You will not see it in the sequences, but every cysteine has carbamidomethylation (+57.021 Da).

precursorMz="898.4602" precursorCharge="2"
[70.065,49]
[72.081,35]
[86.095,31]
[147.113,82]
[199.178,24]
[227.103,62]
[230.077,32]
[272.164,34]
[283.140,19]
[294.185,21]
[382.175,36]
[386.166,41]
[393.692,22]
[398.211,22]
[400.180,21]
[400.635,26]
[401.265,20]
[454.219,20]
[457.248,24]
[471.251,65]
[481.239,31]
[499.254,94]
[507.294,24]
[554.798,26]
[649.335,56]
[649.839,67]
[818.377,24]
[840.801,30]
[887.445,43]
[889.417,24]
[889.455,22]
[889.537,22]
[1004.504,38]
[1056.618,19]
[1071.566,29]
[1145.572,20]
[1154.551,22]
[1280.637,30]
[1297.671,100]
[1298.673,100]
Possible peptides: {"GLDGGVPEAIGHWNVFK": 0.90}
Mods: none | Molecular formula: C83H122N22O23 | Calculated monoisotopic mass: 1794.9053 Da | Precursor error: +0.3 ppm | Bonds covered: 7 of 16 | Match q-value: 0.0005 | From protein: Cilia and flagella associated protein 77 (CFAP77, A0A9L0SXG7) | Observed mass: 1794.906 Da
Assignments: y11 isotope (1298.673), y11 (1297.671), b6 (499.254), y1 (147.113), y11^2 isotope (649.839), PE internal (227.103), y11^2 (649.335), immonium P (70.065), y7 (887.445), b5-H2O (382.175), immonium V (72.081), DGG internal (230.077), immonium L/I (86.095), b6-H2O (481.239), y11-NH3 (1280.637), y9 (1071.566), y4 (507.294), p-H2O^2 (889.455), b5 (400.180), y2 (294.185)

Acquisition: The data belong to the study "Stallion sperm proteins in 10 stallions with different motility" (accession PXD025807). The sample was sourced from Equus caballus. Experimental condition: material: spermatozoa; method: reversed-phase UHPLC, positive ESI, Q-TOF, auto MS/MS, label-free. Protease for the digest: trypsin. Fragmentation mode: CID.